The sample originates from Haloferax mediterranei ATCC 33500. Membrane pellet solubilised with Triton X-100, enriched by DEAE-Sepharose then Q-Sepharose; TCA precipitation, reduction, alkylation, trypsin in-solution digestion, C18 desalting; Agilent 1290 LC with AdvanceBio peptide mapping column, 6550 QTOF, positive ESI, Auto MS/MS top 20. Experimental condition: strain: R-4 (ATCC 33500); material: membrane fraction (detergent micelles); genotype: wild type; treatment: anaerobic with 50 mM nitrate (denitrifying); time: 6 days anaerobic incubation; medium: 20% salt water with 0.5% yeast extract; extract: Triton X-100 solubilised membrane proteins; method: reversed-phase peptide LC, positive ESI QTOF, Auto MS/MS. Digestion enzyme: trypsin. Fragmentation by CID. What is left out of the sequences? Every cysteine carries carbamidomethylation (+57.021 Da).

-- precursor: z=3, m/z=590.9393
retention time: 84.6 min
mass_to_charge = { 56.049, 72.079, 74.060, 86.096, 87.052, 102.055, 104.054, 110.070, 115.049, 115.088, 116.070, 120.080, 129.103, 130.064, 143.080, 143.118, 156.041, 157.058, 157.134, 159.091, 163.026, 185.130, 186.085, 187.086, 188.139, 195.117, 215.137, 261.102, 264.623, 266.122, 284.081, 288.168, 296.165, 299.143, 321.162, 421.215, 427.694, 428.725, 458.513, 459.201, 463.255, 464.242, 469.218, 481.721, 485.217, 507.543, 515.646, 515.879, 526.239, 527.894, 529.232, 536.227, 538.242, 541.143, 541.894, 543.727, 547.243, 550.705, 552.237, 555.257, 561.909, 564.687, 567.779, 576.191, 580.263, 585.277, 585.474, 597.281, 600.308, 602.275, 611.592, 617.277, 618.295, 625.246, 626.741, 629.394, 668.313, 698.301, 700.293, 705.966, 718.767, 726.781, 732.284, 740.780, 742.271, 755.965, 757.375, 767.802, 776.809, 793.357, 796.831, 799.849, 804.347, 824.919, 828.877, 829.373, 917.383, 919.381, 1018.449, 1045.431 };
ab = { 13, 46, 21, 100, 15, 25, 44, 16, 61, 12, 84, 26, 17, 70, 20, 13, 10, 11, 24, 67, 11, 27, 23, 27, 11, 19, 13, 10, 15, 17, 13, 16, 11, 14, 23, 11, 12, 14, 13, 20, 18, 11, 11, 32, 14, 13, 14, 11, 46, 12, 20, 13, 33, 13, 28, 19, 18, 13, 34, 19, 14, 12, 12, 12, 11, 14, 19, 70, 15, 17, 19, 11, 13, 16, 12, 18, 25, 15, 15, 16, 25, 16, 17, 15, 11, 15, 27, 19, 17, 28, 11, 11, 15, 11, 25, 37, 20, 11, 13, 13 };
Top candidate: (+43.01)-AAFFHQGDWAAGMYR (confidence 85%)
Modified residues: carbamylation on the N-terminus
Molecular formula: C81H107N23O21S
Precursor error: +12.9 ppm
Explained intensity: 32%
Cleavages seen: 9 of 14
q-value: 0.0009
Observed mass: 1769.796 Da
Interpreted peaks: y5 597.281 | immonium W 159.091 | b1 115.049 | y4 526.239 | immonium M 104.054 | y14^2 M+1 829.373 | b9^2 552.237 | y13^2 793.357 | immonium F 120.080 | y14^2 828.877 | y6 668.313 | y2-17 321.162 | b2 186.085 | y13^3 529.232 | b8^2 459.201 | b8 917.383 | b9-17^2 543.727 | immonium H 110.070 | y8^2 485.217 | y5^2 299.143 | y7^2 427.694 | y3 469.218 | y5-17 580.263 | b5 617.277